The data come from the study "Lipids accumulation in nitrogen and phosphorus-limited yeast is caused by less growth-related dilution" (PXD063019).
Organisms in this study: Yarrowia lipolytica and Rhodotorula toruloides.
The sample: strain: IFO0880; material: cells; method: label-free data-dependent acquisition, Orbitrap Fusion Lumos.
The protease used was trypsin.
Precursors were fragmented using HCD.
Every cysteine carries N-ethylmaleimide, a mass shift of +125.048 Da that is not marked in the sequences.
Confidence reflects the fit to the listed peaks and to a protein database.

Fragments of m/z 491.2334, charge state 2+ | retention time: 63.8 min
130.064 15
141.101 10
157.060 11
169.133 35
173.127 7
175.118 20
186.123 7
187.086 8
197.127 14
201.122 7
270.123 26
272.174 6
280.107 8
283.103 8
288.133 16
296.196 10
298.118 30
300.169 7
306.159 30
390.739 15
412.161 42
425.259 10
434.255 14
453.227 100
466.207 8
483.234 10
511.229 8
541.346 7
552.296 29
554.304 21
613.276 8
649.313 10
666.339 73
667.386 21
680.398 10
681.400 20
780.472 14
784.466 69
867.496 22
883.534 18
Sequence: EWNVFMR
Confidence: 0.99
Close rivals: nothing close
Modifications: none
Formula: C45H64N12O11S
Error: -1.6 ppm
Bond coverage: 5 of 6
Neutral mass: 980.452 Da
Order not shown by the fragments: E1-W2
Peak annotations: 175.118 [y1], 306.159 [y2], 453.227 [y3], 552.296 [y4], 666.339 [y5], 649.313 [y5-NH3], 298.118 [b2-H2O], 412.161 [b3-H2O], 511.229 [b4-H2O], 288.133 [a2]